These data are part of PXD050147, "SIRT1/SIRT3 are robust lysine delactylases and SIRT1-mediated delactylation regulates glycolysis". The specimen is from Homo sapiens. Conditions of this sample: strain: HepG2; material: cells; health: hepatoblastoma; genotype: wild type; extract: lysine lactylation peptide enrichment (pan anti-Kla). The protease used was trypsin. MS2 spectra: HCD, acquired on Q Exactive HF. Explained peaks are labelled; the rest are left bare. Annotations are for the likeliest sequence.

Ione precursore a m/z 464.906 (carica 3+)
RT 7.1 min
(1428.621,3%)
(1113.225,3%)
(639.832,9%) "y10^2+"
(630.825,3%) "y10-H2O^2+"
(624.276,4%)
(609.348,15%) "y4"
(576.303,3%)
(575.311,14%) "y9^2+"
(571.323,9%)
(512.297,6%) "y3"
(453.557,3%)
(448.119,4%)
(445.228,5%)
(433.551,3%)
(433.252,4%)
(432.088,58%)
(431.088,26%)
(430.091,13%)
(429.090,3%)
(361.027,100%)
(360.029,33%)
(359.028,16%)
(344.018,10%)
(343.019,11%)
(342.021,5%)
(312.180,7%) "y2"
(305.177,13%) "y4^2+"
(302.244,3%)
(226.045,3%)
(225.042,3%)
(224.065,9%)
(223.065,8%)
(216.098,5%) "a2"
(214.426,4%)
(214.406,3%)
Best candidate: NEGRPETPK[Lactyl]HR (probable, 90%)
Calculated mass: 1391.6906 Da
Intensity explained: 17%
Bond coverage: 5 of 10
Protein: Nipped-B-like protein (NIPBL, Q6KC79)
Order not fixed by the main ion series: G3-T7, H10-R11